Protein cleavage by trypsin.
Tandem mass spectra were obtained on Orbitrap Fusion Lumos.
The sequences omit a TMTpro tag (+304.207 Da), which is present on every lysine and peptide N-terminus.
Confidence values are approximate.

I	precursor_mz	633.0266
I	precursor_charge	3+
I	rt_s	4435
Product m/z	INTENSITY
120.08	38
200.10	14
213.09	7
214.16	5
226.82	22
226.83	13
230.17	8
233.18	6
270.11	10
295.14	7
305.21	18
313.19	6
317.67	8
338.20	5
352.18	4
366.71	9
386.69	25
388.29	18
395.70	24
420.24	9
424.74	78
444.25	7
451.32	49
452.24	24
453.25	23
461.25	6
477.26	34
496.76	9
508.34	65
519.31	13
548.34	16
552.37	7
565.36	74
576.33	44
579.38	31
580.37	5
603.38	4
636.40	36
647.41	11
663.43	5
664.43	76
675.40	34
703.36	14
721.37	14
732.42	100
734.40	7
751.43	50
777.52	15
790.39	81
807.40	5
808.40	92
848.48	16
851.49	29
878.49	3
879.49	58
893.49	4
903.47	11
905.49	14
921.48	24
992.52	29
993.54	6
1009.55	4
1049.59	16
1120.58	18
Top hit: GDVVGFLGPN[+0.9840]GAGK
Assignment confidence: 99%
Modified residues: deamidation on N10 | Calculated mass: 1896.0602 Da | Error: -1.2 ppm | Matched intensity: 51% | Bonds covered: 12 of 13 | Protein's organism: Bdellovibrio bacteriovorus | Observed mass: 1896.058 Da
Explained peaks:
- imm. F, 120.08
- int(PN[+0.9840]), 213.09
- int(GPN[+0.9840]), 270.11
- intact tag, 305.21
- y6^2, 424.74
- y1, 451.32
- y7^2, 453.25
- b2, 477.26
- y2, 508.34
- a3, 548.34
- b3, 576.33
- y3, 579.38
- y4, 636.40
- a4, 647.41
- b4, 675.40
- b5, 732.42
- y5-NH3, 734.40
- y5, 751.43
- y6, 848.48
- a6, 851.49
- b6, 879.49
- b8, 1049.59